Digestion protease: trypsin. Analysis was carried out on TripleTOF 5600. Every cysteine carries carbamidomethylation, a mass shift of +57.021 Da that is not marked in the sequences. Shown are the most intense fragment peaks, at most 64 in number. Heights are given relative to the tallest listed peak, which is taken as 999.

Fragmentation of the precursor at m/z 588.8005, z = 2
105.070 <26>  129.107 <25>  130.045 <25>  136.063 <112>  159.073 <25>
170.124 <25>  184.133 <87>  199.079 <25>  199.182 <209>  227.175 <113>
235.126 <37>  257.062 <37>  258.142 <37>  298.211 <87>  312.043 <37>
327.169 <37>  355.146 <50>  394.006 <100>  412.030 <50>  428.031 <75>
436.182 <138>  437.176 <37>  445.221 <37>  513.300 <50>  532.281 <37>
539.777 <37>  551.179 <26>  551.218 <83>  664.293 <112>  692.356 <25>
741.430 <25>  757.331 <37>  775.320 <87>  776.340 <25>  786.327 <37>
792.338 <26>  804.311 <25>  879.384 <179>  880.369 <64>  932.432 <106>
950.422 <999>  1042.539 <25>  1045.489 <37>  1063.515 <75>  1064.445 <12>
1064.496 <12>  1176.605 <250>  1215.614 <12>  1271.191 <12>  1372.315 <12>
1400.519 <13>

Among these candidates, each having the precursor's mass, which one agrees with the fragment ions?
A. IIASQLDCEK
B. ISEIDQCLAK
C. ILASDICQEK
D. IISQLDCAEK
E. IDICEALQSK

A, i.e. IIASQLDCEK.

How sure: 99%
Peak annotations: 199.182 = a2+; 227.175 = b2+; 258.142 = y2-H2O+; 298.211 = b3+; 436.182 = y3+; 513.300 = b5+; 664.293 = y5+; 775.320 = y6-NH3+; 879.384 = y7+; 950.422 = y8+; 1045.489 = y9-H2O+; 1063.515 = y9+